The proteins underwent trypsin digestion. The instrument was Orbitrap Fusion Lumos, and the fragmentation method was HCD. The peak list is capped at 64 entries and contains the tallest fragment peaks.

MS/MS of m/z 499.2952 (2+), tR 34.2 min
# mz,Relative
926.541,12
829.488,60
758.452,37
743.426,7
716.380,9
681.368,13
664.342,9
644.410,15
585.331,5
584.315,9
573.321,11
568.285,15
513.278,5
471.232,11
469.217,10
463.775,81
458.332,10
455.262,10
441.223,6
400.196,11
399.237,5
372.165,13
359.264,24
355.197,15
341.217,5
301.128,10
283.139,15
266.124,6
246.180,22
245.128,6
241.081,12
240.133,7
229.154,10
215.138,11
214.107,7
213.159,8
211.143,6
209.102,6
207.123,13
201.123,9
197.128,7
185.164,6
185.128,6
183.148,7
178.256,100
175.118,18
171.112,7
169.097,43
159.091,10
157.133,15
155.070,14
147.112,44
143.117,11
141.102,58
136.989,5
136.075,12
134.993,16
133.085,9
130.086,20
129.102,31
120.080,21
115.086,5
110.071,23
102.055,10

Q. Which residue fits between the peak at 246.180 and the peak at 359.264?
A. Taking the difference yields 113.084, in agreement with leucine or isoleucine (L/I), residue mass 113.084.

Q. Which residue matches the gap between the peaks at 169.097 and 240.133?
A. Peak-to-peak difference 71.036; matches alanine (A), residue mass 71.037.

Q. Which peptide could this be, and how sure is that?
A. {"APANWVLVK": "99%"}

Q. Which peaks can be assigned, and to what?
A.
ion	m/z
y1	147.112
y2	246.180
y3	359.264
y4	458.332
y5	644.410
y6	758.452
y7	829.488
y8	926.541
y8++	463.775
b2	169.097
b3	240.133
y1-H2O	129.102
y1-NH3	130.086
y2-NH3	229.154
y8-NH3++	455.262
a2	141.102
int. VL-CO	185.164
int. VL	213.159
int. PAN	283.139
int. NW	301.128
int. ANW	372.165
int. WVL	399.237
int. NWV	400.196
int. PANW	469.217
int. ANWV	471.232
int. NWVL	513.278
int. PANWV	568.285
int. PANWVL	681.368
W immonium	159.091

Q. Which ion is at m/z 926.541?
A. What appears at m/z 926.541 is y8, namely the last 8 residues (PANWVLVK), charge 1+.

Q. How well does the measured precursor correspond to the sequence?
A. Expected m/z 499.2951; deviation +0.2 ppm.